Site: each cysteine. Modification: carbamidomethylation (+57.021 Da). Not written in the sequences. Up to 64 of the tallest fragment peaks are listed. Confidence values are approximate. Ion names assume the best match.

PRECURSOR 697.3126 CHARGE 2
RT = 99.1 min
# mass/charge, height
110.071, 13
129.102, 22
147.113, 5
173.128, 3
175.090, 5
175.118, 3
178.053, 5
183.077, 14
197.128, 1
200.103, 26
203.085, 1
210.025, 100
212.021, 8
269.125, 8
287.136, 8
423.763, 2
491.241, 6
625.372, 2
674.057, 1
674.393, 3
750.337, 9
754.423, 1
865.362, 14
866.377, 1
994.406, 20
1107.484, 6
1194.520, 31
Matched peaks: 175.118 y1 +R, 491.241 y4 +NMA, 750.337 y6 +CV, 865.362 y7 +D, 994.406 y8 +E, 1107.484 y9 +L, 1194.520 y10 +S, 200.103 b2 +AQ, 287.136 b3 +S, 183.077 b2-NH3, 269.125 b3-H2O, 175.090 int. MA-CO, 203.085 int. MA
Likeliest peptide: AQSLEDCVNMAR
Certainty: 0.99
Elemental formula: C54H92N18O21S2 | Theoretical neutral mass: 1392.6126 Da | Error: -1.4 ppm | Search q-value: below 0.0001 | Protein's organism: Pseudomonas putida

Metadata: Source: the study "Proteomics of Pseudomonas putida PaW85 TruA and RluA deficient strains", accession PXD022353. The sample is from Pseudomonas putida KT2440. Sample details: strain: PaW85 (KT2440 isogenic); material: whole cells; genotype: wild type; medium: M9 glucose + casamino acids; time: mid-log phase. Proteolysis: trypsin. These spectra were measured on LTQ Orbitrap XL.